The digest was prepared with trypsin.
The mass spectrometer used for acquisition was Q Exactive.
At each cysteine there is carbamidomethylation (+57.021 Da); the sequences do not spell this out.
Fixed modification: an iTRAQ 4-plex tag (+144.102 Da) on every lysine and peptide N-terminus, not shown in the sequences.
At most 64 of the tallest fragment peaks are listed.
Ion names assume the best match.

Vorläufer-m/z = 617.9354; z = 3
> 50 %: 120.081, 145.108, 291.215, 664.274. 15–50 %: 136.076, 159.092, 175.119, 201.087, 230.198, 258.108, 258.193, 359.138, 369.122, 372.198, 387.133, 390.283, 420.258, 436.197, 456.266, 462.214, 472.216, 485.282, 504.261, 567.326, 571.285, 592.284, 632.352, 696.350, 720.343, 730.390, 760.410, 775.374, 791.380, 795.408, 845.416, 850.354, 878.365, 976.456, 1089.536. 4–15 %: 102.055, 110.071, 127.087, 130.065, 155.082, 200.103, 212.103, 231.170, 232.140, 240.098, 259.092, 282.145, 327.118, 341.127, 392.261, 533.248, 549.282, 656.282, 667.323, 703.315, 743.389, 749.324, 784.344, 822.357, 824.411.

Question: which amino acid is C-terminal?
Arginine (R).

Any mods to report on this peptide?
Yes (oxidation on M12).

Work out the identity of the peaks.
175.119: y1 +R
232.140: y2 +G
656.282: y5 +NYM(ox)
784.344: y6 +Q
462.214: b3 +AMD
664.274: b5 +SD
850.354: b6 +W
592.284: y5-CH4SO
720.343: y6-CH4SO
791.380: y7-CH4SO
822.357: a6
533.248: internal WFAQ
120.081: Imm-F
136.076: Imm-Y
159.092: Imm-W
145.108: intact tag

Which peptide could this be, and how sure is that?
AMDSDWFAQNYM(ox)GR
P(correct): 99%
Close rivals: n/a

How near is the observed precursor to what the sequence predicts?
Error +0.3 ppm vs. calculated m/z 617.9352.